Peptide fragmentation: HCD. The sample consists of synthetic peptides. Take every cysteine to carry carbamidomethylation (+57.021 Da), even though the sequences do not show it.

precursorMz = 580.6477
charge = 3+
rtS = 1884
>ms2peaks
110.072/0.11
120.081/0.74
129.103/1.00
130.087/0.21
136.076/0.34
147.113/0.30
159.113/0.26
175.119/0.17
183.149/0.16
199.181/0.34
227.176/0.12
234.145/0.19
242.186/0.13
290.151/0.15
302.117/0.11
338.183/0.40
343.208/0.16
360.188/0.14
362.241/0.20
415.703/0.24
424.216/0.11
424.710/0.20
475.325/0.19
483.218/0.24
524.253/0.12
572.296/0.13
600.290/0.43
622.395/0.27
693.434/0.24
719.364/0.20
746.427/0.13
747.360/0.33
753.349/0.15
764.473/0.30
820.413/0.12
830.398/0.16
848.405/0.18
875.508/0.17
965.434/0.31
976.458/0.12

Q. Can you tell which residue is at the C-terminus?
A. Lysine, symbol K.

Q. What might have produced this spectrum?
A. SVRPCFTQAAFLKSK - 99%

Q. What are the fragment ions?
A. 129.103 = y1-H2O | 120.081 = immonium F | 600.290 = b5 | 747.360 = b6 | 147.113 = y1 | 764.473 = y7 | 622.395 = y5 | 159.113 = a2 | 693.434 = y6 | 415.703 = b7-H2O(2+) | 130.087 = y1-NH3 | 719.364 = a6 | 362.241 = y3 | 424.710 = b7(2+) | 475.325 = y4 | 234.145 = y2 | 848.405 = b7 | 875.508 = y8-NH3 | 343.208 = b3 | 830.398 = b7-H2O | 290.151 = internal-AAF | 572.296 = a5 | 242.186 = internal-LK | 820.413 = a7 | 524.253 = b9(2+) | 976.458 = b8

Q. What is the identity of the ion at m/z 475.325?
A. m/z 475.325: y4, the last 4 residues (LKSK), charge 1+.

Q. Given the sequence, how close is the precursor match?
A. The computed m/z is 580.6469; the error is therefore +1.4 ppm.